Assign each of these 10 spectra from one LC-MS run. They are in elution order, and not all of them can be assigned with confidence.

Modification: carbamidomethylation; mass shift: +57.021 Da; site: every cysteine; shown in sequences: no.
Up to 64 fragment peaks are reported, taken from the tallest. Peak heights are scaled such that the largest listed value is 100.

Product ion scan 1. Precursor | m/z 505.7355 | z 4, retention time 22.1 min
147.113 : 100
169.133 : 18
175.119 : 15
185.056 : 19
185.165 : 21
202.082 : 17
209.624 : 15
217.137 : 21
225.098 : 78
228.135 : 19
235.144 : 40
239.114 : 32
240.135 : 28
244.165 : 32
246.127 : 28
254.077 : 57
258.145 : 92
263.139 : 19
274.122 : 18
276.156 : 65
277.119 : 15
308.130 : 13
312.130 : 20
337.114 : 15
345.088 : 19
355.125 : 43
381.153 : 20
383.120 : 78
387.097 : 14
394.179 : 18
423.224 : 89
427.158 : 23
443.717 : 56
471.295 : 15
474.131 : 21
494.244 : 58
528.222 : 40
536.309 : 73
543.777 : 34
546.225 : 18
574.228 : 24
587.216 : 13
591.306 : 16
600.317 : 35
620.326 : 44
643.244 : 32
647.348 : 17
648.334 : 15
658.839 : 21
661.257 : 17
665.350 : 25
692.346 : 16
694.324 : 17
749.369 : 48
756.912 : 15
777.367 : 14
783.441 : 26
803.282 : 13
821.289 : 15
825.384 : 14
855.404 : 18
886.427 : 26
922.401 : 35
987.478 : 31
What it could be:
#1 SHSSFS[Formyl]CLVTHEGSTVEK: moderate, 70%
#2 SHSS[Formyl]FSCLVTHEGSTVEK: very low, 15%
#3 something unlisted: very low, 15%
The doubt is over which residue is modified.
Observed mass: 2018.913 Da
Annotated peaks for the leading candidate:
y1 147.113
y2 276.156
y6 620.326
y7 749.369
y8 886.427
y8^2+ 443.717
y9 987.478
y9^2+ 494.244
y10^2+ 543.777
y11^2+ 600.317
b2 225.098
b3 312.130
b6 661.257
b7 821.289
y2-H2O 258.145
y11-H2O^2+ 591.306
b4-H2O 381.153
b5-H2O 528.222
b6-H2O 643.244
b7-H2O 803.282
TH internal 239.114
CL-CO internal 246.127
CL internal 274.122

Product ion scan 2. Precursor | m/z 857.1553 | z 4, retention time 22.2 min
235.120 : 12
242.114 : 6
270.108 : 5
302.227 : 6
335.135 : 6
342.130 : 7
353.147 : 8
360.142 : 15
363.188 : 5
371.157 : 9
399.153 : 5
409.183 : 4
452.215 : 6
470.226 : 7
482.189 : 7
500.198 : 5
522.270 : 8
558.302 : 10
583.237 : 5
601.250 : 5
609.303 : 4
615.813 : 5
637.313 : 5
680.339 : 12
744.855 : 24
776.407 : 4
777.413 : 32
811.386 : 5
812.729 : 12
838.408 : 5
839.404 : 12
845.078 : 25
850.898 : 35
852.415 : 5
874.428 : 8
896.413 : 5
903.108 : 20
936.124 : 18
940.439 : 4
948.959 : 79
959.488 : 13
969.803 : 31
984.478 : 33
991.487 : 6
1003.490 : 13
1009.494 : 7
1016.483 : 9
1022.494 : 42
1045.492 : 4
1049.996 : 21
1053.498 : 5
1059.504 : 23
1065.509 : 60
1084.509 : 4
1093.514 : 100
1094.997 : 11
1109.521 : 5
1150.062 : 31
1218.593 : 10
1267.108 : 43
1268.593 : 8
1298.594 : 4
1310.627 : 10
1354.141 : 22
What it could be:
#1 TEEGTTVSSPHISMAPVPDEERDSGKEQGPTR via the M+1 peak: very high, 99%
Share of listed intensity explained: 76% | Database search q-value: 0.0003 | Observed mass: 3424.592 Da (M+1 peak)
Annotated peaks:
y5 558.302
y9 959.488
y11^2+ 615.813
y12^2+ 680.339
y13^2+ 744.855
y15^2+ 850.898
y17^2+ 948.959
y18^2+ 984.478
y19^2+ 1049.996
y20^2+ 1093.514
y21^2+ 1150.062
y22^2+ 1218.593
y22^3+ 812.729
y23^2+ 1267.108
y23^3+ 845.078
y24^2+ 1310.627
y25^2+ 1354.141
y25^3+ 903.108
y26^3+ 936.124
y27^3+ 969.803
y28^3+ 1003.490
y29^3+ 1022.494
y30^3+ 1065.509
b3 360.142
y17-NH3^2+ 940.439
y20-H2O^2+ 1084.509
b3-H2O 342.130
b4-H2O 399.153
b5-H2O 500.198
b6-H2O 601.250
precursor-H2O^4+ 852.415
PH internal 235.120
SSPH internal 409.183
PHISMA internal 637.313

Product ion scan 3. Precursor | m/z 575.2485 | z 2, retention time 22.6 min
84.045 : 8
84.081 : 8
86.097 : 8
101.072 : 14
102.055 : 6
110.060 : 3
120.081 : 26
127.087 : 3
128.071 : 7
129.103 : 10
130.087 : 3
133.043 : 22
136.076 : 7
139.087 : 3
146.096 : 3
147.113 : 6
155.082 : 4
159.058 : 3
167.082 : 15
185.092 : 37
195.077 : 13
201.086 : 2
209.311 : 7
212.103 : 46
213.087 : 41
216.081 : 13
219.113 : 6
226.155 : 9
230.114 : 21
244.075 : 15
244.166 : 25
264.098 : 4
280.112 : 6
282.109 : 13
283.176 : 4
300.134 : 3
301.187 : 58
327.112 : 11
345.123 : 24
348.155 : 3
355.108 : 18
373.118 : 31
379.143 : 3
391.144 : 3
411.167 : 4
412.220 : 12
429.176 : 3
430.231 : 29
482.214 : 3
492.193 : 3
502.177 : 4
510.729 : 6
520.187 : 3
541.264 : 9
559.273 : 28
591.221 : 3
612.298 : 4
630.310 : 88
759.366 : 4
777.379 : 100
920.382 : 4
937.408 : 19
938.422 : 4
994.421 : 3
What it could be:
#1 [Delta:H(2)C(2)]-EGCFAEEGPK: moderate, 80%
#2 something unlisted: very low, 20%
Observed mass: 1148.482 Da
Annotated peaks:
y1 147.113
y2 244.166
y3 301.187
y4 430.231
y5 559.273
y6 630.310
y7 777.379
y8 937.408
b2 213.087
b3 373.118
b4 520.187
b5 591.221
y1-H2O 129.103
y1-NH3 130.087
y2-H2O 226.155
y3-H2O 283.176
y4-H2O 412.220
y5-H2O 541.264
y6-H2O 612.298
y7-H2O 759.366
y8-NH3 920.382
b2-H2O 195.077
b3-H2O 355.108
b4-H2O 502.177
a1 128.071
a2 185.092
a3 345.123
a4 492.193
GP-CO internal 127.087
GP internal 155.082
AE internal 201.086
FA internal 219.113
FAE internal 348.155
CFA internal 379.143
imm E-H2O 84.045
imm K-NH3 84.081
imm E 102.055
imm F 120.081
imm C(cam) 133.043

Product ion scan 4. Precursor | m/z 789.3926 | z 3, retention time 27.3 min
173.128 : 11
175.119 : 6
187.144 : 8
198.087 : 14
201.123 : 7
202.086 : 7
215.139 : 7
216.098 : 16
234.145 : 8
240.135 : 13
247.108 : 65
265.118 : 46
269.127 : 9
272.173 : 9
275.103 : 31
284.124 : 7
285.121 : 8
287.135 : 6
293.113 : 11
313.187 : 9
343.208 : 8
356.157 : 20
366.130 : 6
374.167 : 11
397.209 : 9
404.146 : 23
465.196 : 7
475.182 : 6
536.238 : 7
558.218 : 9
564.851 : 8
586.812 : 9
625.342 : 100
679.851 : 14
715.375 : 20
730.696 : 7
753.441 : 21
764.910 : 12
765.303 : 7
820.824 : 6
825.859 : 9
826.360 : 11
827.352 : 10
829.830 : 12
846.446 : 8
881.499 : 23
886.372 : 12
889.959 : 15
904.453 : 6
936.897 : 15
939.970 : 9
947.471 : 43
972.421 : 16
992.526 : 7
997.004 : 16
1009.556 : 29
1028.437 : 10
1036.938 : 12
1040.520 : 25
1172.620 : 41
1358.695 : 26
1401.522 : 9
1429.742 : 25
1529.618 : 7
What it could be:
#1 ASQSVS[Formyl]SYVAWYQQKPGQAPR: high, 85%
#2 something unlisted: very low, 15%
Share of listed intensity explained: 54% | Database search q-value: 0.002 | Observed mass: 2365.156 Da
Annotated peaks:
y1 175.119
y2 272.173
y3 343.208
y6 625.342
y7 753.441
y8 881.499
y9 1009.556
y10 1172.620
y10^2+ 586.812
y11 1358.695
y11^2+ 679.851
y12 1429.742
y12^2+ 715.375
y13^2+ 764.910
y14^2+ 846.446
y15^2+ 889.959
y16^2+ 947.471
y17^2+ 997.004
y18^2+ 1040.520
b3 287.135
b4 374.167
y9-NH3 992.526
b3-H2O 269.127
b4-H2O 356.157
SQ-H2O internal 198.087
SQ internal 216.098
S[Formyl]SY internal 366.130
VS[Formyl]SY internal 465.196

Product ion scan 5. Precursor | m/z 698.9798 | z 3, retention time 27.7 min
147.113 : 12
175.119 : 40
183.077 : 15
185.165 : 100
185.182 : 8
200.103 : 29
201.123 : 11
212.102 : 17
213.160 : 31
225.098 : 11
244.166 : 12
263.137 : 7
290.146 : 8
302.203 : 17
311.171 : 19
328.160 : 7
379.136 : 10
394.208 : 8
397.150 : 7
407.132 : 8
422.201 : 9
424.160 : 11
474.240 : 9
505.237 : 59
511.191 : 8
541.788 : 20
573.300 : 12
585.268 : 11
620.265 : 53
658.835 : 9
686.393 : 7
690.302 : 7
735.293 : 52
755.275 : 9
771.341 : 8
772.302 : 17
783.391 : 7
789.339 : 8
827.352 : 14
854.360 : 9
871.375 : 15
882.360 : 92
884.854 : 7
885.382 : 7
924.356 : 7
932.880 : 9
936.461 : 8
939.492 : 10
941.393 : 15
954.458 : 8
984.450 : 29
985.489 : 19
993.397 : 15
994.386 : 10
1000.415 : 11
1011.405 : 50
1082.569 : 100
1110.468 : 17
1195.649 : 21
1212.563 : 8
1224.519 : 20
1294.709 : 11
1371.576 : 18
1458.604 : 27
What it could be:
#1 VINN[Deamidated]GHSFNVEFDDSQDR via the M+1 peak: moderate, 75%
#2 VIN[Deamidated]NGHSFNVEFDDSQDR via the M+1 peak: very low, 15%
Observed mass: 2093.918 Da (M+1 peak)
Annotated peaks for the leading candidate:
y1 175.119
y2 290.146
y4 505.237
y5 620.265
y6 735.293
y7 882.360
y8 1011.405
y9 1110.468
y10 1224.519
y11 1371.576
y12 1458.604
y16^2+ 941.393
b2 213.160
b9 984.450
b11 1212.563
y8-H2O 993.397
y8-NH3 994.386
y13-H2O^2+ 789.339
y16-NH3^2+ 932.880
a2 185.165
HS internal 225.098
N[Deamidated]GHS internal 397.150
NN[Deamidated]GH internal 424.160

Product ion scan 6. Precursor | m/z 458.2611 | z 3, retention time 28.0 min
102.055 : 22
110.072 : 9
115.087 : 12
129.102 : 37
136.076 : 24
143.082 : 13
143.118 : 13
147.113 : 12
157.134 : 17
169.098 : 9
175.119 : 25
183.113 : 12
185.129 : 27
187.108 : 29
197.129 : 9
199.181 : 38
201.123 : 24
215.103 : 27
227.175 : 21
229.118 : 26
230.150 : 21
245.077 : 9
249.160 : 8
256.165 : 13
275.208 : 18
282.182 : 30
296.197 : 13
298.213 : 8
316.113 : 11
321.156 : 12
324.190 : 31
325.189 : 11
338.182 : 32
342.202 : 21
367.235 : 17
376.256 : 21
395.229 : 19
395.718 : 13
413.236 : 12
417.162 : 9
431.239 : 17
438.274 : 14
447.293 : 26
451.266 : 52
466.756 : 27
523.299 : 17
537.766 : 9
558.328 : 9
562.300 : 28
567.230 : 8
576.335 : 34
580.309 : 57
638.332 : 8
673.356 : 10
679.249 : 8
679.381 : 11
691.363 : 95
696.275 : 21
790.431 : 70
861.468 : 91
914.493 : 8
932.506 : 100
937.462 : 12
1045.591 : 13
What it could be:
#1 VS[Formyl]LLAAVDEATKK: low, 45%
#2 [Formyl]-VSLLAAVDEATKK: very low, 35%
#3 something unlisted: very low, 20%
The doubt is over which residue is modified.
Observed mass: 1371.761 Da
Annotated peaks for the leading candidate:
y1 147.113
y2 275.208
y3 376.256
y4 447.293
y5 576.335
y6 691.363
y7 790.431
y7^2+ 395.718
y8 861.468
y8^2+ 431.239
y9 932.506
y9^2+ 466.756
y10 1045.591
y10^2+ 523.299
b2 215.103
y1-H2O 129.102
y5-H2O 558.328
y6-H2O 673.356
y9-H2O 914.493
a2 187.108
AA-CO internal 115.087
AA internal 143.082
LA-CO internal 157.134
LA internal 185.129
LL-CO internal 199.181
S[Formyl]L-CO internal 201.123
LL internal 227.175
S[Formyl]L internal 229.118
TK internal 230.150
DE internal 245.077
LAA internal 256.165
LLA internal 298.213
DEA internal 316.113
S[Formyl]LL-H2O internal 324.190
S[Formyl]LL internal 342.202
DEAT internal 417.162
imm E 102.055

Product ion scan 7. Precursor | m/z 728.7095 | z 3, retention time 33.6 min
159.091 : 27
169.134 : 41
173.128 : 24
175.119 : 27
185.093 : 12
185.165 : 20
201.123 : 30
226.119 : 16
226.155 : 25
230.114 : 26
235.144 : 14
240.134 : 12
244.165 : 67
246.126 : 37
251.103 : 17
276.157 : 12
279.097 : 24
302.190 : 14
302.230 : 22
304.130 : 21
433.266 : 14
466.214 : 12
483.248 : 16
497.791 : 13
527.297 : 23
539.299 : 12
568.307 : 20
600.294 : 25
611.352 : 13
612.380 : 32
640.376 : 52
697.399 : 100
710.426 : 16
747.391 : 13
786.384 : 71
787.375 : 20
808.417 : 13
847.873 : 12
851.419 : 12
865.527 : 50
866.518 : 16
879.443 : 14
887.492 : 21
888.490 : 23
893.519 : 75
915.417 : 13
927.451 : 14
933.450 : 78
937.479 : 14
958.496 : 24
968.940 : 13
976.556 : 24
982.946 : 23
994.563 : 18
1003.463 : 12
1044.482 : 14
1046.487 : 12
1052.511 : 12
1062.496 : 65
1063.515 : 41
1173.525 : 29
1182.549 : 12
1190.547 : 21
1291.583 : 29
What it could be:
#1 LREQIGPVTQEFWD[Dehydrated]NLEK: low, 60%
#2 LREQIGPVTQEFWDNLE[Dehydrated]K: very low, 30%
#3 something unlisted: very low, 10%
The doubt is over which residue is modified.
Observed mass: 2183.107 Da
Annotated peaks for the leading candidate:
y2 276.157
y5 600.294
y6 786.384
y7 933.450
y8 1062.496
y9 1190.547
y10 1291.583
b4 527.297
b5 640.376
b6 697.399
b8 893.519
b9 994.563
b9^2+ 497.791
y8-H2O 1044.482
y9-NH3 1173.525
b9-H2O 976.556
a5 612.380
a8 865.527
VT-CO internal 173.128
VT internal 201.123
TQ internal 230.114
imm W 159.091

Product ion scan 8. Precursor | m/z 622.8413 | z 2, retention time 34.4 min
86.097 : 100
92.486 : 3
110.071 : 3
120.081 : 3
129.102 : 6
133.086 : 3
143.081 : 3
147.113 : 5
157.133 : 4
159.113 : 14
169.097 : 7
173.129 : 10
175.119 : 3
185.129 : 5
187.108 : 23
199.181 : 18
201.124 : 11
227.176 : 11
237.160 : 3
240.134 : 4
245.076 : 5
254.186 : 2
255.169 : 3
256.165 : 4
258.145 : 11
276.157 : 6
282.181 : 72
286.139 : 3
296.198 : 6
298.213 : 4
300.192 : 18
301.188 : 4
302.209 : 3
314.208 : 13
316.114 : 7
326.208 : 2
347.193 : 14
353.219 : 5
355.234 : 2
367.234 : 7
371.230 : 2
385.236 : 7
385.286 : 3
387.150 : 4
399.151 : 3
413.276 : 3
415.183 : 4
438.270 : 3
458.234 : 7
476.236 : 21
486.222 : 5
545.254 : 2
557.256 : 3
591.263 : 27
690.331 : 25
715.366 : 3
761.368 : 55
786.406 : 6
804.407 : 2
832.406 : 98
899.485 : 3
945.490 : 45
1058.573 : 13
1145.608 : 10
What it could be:
#1 VSLLAAVDEAT[Formyl]K: high, 90%
Share of listed intensity explained: 87% | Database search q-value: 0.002 | Observed mass: 1243.668 Da
Annotated peaks:
y1 147.113
y2 276.157
y3 347.193
y4 476.236
y5 591.263
y6 690.331
y7 761.368
y8 832.406
y9 945.490
y10 1058.573
y11 1145.608
b2 187.108
b3 300.192
b4 413.276
y1-H2O 129.102
y2-H2O 258.145
b2-H2O 169.097
b3-H2O 282.181
a2 159.113
AA internal 143.081
LA-CO internal 157.133
SL-CO internal 173.129
LA internal 185.129
LL-CO internal 199.181
SL internal 201.124
LL internal 227.176
DE internal 245.076
LAA internal 256.165
AVD internal 286.139
SLL-H2O internal 296.198
LLA internal 298.213
SLL internal 314.208
DEA internal 316.114
LAAV internal 355.234
AVDE internal 415.183
imm L/I 86.097

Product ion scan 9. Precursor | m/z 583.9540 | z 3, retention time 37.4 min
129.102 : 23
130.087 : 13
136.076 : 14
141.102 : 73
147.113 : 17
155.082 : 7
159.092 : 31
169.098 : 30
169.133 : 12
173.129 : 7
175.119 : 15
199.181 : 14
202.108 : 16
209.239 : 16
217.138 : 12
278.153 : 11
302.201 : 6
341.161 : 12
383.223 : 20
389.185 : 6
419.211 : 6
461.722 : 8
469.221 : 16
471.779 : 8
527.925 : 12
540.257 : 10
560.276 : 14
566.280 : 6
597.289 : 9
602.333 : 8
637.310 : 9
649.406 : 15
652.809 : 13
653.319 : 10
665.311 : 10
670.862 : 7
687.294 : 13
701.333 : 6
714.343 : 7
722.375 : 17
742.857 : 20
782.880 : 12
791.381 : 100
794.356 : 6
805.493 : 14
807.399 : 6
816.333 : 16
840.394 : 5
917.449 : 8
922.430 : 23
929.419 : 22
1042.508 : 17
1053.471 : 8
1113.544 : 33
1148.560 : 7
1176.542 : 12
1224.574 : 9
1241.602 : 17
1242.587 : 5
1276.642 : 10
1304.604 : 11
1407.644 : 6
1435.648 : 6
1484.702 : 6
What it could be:
#1 APPGWQALLEMQQMK with a sodium ion in place of a proton (+21.982 Da) (unlocalised): high, 90%
Observed mass: 1748.840 Da
Annotated peaks:
y1 147.113
y2 278.153
y5 665.311
y6 816.333
y7 929.419
y8 1042.508
y9 1113.544
y10 1241.602
y11^2+ 714.343
y12 1484.702
y12^2+ 742.857
y13^2+ 791.381
y13^3+ 527.925
y14^3+ 560.276
b2 169.098
b6 637.310
y1-H2O 129.102
y1-NH3 130.087
y3-NH3 389.185
y10-NH3 1224.574
a2 141.102
PG internal 155.082
PGW internal 341.161
PGWQ internal 469.221
PGWQA internal 540.257
imm W 159.092

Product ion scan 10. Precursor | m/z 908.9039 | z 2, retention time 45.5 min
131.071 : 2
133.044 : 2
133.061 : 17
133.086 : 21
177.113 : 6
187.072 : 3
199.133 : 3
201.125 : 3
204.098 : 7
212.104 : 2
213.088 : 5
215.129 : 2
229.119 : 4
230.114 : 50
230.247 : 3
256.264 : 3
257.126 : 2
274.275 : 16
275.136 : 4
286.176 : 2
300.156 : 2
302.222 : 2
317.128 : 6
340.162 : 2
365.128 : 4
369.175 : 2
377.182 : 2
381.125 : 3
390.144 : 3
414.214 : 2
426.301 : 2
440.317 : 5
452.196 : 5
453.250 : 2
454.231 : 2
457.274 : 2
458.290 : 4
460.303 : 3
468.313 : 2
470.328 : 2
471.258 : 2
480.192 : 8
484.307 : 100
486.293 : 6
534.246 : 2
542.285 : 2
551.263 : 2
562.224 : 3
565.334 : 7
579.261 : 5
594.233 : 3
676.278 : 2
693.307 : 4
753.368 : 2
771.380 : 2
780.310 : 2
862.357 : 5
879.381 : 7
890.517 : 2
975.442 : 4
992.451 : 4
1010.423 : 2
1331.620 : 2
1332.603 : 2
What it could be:
#1 DLASFTEDMIVFGCPN via the M+1 peak: very high, 99%
Share of listed intensity explained: 29% | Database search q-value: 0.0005 | Observed mass: 1815.793 Da (M+1 peak)
Annotated peaks:
y1 133.061
y2 230.114
y3 390.144
y5 594.233
y6 693.307
b2 229.119
b3 300.156
b8 879.381
b9 1010.423
y2-H2O 212.104
y2-NH3 213.088
y6-NH3 676.278
b4-H2O 369.175
a2 201.125
FGC internal 365.128
imm C(cam) 133.044

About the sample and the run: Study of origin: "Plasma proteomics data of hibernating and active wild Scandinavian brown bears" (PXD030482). The specimen is from Ursus arctos arctos. Plasma proteomics of wild subadult Scandinavian brown bears sampled during hibernation (winter) and in the active state (summer). Paired winter and summer samples from the same bears allow identification of proteins linked to hibernation physiology. Sample details: material: blood plasma (EDTA); extract: 50K MWCO filter permeate. Digestion of the proteins employed trypsin. The instrument was Q Exactive HF, and the fragmentation method was HCD.